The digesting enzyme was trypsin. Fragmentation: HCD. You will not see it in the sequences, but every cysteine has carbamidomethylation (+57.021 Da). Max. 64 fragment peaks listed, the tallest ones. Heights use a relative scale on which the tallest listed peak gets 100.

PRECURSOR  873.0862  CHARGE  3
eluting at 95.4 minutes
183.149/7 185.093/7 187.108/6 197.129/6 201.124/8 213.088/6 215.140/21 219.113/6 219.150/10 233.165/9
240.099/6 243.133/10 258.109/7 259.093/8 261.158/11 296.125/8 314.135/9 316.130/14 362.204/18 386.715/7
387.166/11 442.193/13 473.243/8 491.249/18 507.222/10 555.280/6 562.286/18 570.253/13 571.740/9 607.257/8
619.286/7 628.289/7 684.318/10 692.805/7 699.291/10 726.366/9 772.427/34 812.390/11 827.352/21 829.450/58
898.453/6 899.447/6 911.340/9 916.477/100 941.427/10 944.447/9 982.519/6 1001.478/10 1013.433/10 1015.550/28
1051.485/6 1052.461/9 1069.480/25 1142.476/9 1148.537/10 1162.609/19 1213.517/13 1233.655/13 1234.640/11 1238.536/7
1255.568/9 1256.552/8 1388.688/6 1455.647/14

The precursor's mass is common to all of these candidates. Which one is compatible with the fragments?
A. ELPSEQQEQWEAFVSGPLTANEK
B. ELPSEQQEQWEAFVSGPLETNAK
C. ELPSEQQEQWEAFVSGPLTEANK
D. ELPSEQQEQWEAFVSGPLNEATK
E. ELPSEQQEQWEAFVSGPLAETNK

E.

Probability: 0.99
Fragment matches:
- y9, 916.477
- y8, 829.450
- y7, 772.427
- y10, 1015.550
- b9, 1069.480
- a2, 215.140
- y11, 1162.609
- y3, 362.204
- y5, 562.286
- y4, 491.249
- internal WE, 316.130
- b12, 1455.647
- internal PSEQQ, 570.253
- y12, 1233.655
- internal PSEQ, 442.193
- b7, 812.390
- internal WEA, 387.166
- y2, 261.158
- b8, 941.427
- b6, 684.318
- b2, 243.133
- b10, 1255.568
- internal PSE, 314.135
- b9-NH3, 1052.461
- internal PSE-H2O, 296.125
- y4-H2O, 473.243
- y7 2+, 386.715
- b10-NH3, 1238.536
- internal PS, 185.093
- internal EQ, 258.109
- y9-NH3, 899.447
- internal EQ-H2O, 240.099
- internal VS, 187.108
- internal AF, 219.113
- b9-H2O, 1051.485